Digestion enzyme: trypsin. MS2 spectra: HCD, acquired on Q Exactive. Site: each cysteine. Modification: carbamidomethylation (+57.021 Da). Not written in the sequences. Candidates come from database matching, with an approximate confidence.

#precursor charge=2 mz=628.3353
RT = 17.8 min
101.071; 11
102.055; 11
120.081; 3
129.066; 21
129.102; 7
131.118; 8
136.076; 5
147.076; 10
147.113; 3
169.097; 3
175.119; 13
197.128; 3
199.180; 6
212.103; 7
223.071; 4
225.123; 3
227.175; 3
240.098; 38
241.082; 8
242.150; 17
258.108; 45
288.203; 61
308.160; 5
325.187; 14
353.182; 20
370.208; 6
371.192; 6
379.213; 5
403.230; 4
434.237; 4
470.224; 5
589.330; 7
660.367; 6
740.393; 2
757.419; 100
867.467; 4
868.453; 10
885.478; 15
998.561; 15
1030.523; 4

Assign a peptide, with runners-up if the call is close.
1) EQIQPASVDIR	0.99

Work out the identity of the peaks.
y1 = 175.119; y2 = 288.203; y3 = 403.230; y5 = 589.330; y6 = 660.367; y7 = 757.419; y7++ = 379.213; y8 = 885.478; y9 = 998.561; b2 = 258.108; b3 = 371.192; y7-NH3 = 740.393; y7-H2O++ = 370.208; y8-H2O = 867.467; y8-NH3 = 868.453; y8-H2O++ = 434.237; b2-H2O = 240.098; b2-NH3 = 241.082; b3-H2O = 353.182; a1 = 102.055; int PA = 169.097; int QI = 242.150; int PASVD = 470.224; imm(Q) = 101.071

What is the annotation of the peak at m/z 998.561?
Peak m/z 998.561 -> y9: the last 9 residues (IQPASVDIR), charge 1+.

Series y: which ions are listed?
y1, y2, y3, y5, y6, y7, y8 and y9.